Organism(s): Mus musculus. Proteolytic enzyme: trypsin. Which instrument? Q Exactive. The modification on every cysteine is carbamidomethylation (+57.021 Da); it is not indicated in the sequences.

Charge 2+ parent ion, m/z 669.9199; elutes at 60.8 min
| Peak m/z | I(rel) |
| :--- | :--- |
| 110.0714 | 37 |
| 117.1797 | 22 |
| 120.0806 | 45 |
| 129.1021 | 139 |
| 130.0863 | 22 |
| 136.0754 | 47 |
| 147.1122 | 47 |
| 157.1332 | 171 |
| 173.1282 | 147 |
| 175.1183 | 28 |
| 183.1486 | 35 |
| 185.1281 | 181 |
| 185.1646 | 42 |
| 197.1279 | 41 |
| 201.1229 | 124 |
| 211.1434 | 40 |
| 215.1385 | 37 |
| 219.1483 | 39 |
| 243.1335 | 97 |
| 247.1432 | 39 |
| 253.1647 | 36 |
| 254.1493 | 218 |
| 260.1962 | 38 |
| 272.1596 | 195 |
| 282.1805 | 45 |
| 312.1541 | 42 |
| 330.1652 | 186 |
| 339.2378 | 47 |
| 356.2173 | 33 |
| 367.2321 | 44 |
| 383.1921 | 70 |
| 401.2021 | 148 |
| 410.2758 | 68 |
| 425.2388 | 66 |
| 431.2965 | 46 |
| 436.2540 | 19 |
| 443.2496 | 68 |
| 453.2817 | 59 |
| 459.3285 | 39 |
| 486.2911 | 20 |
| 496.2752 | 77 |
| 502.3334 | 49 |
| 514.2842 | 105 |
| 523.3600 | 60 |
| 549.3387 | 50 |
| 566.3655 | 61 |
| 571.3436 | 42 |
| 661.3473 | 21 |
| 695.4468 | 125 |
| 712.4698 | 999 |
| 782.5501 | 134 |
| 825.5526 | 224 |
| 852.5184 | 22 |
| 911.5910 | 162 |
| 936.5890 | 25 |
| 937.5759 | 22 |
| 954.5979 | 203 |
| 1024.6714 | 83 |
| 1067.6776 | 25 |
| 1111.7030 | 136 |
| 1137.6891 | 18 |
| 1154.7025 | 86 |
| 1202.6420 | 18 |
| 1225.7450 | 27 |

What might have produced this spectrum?
IASLEIPLAK(carb)LK, fairly confident, 90%

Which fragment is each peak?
{"129.1021": "y1-18", "130.0863": "y1-17", "147.1122": "y1", "157.1332": "a2", "173.1282": "internal SL-28", "183.1486": "internal IP-28", "185.1281": "b2", "201.1229": "internal SL", "211.1434": "internal IP", "215.1385": "internal LE-28", "243.1335": "internal LE", "254.1493": "b3-18", "260.1962": "y2", "272.1596": "b3", "282.1805": "internal PLA", "312.1541": "internal SLE-18", "330.1652": "internal SLE", "356.2173": "internal LEI", "367.2321": "b4-18", "401.2021": "internal ASLE", "431.2965": "y3", "443.2496": "internal SLEI", "453.2817": "internal PLAK(carb)", "486.2911": "a5", "496.2752": "b5-18", "502.3334": "y4", "514.2842": "b5", "566.3655": "internal PLAK(carb)L", "695.4468": "y6-17", "712.4698": "y6", "825.5526": "y7", "936.5890": "y8-18", "937.5759": "y8-17", "954.5979": "y8", "1067.6776": "y9", "1137.6891": "y10-17", "1154.7025": "y10", "1225.7450": "y11"}

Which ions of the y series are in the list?
y1, y2, y3, y4, y6, y7, y8, y9, y10 and y11.

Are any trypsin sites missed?
Zero.

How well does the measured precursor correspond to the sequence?
The calculated m/z comes out at 669.9214, for an error of -2.2 ppm.